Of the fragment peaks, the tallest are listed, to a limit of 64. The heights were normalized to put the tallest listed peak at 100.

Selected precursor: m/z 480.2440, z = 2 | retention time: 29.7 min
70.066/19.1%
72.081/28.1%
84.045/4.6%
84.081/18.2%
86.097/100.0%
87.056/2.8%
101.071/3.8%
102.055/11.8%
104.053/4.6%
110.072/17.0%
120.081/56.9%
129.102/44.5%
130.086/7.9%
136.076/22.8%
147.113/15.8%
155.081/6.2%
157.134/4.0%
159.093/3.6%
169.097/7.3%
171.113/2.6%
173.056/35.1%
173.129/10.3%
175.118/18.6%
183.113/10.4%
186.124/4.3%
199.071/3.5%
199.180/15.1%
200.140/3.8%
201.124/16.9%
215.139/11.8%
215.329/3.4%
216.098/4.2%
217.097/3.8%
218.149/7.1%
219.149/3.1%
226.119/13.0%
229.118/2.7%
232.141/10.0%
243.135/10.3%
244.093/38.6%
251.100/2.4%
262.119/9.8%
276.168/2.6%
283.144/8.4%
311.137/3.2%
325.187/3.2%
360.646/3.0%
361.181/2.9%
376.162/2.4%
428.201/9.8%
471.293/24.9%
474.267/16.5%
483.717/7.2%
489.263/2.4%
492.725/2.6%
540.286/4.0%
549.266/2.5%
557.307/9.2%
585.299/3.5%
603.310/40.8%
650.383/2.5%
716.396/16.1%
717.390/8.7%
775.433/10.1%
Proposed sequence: DGAIEIEGR
Confidence: firm, 99%
Formula: C39H66N12O16; Monoisotopic mass: 958.4720 Da; Precursor error: +1.5 ppm; Intensity explained: 38%; Backbone bonds with an ion: 7 of 8; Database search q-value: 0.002; From protein: Translation initiation factor IF-1 (infA, Q0RRP8); Protein positions: 5-13; Species: Frankia alni; Residues the ladder does not order: D1-G2
Labelled peaks:
immonium L/I	86.097
y5+	603.310
b3+	244.093
b2+	173.056
y1+	175.118
y4+	474.267
y6+	716.396
immonium E	102.055
y2+	232.141
immonium E-H2O	84.045
a3+	216.098
y5-H2O+	585.299
y3+	361.181

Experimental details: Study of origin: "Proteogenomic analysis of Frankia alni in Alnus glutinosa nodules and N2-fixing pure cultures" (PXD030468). The analysed material came from Frankia alni. Sample conditions: strain: ACN14a. Digestion was done with trypsin. Acquired on Q Exactive HF.